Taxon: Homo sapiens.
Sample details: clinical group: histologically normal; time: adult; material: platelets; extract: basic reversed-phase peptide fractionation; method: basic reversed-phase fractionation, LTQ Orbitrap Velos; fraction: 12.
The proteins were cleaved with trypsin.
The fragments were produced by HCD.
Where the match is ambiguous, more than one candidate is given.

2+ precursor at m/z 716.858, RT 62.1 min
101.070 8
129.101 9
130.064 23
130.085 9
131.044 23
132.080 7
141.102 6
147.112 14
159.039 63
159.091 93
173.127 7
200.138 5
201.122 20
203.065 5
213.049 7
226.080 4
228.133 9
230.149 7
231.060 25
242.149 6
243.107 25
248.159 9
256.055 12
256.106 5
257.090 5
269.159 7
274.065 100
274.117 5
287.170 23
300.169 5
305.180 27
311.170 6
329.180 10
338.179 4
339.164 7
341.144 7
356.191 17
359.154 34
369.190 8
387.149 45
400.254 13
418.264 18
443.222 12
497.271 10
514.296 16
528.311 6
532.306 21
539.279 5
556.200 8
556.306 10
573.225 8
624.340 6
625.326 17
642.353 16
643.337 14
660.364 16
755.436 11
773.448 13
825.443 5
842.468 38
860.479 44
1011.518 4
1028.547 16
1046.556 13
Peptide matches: {"[Carbamyl]-DDLWSIQNLGTK": "99%"}
Modified residues: carbamylation on the N-terminus; Molecular formula: C62H97N17O22; Monoisotopic mass: 1431.6994 Da; Intensity explained: 82%; Bonds covered: 11 of 11; Protein's organism: Homo sapiens; Order taken from the database: none
Assignments:
| m/z | ion |
|---|---|
| 101.070 | imm(Q) |
| 129.101 | y1-18 |
| 130.085 | y1-17 |
| 131.044 | a1 |
| 147.112 | y1 |
| 159.039 | b1 |
| 159.091 | imm(W) |
| 173.127 | int SI-28 |
| 200.138 | int NL-28 |
| 201.122 | int SI |
| 228.133 | int NL |
| 230.149 | y2-18 |
| 242.149 | int IQ |
| 243.107 | int QN |
| 248.159 | y2 |
| 256.055 | b2-18 |
| 256.106 | int WS-18 |
| 274.065 | b2 |
| 274.117 | int WS |
| 287.170 | y3-18 |
| 300.169 | int LW |
| 305.180 | y3 |
| 311.170 | int SIQ-18 |
| 329.180 | int SIQ |
| 356.191 | int IQN |
| 359.154 | a3 |
| 387.149 | b3 |
| 400.254 | y4-18 |
| 418.264 | y4 |
| 443.222 | int SIQN |
| 514.296 | y5-18 |
| 532.306 | y5 |
| 573.225 | b4 |
| 642.353 | y6-18 |
| 643.337 | y6-17 |
| 660.364 | y6 |
| 755.436 | y7-18 |
| 773.448 | y7 |
| 842.468 | y8-18 |
| 860.479 | y8 |
| 1028.547 | y9-18 |
| 1046.556 | y9 |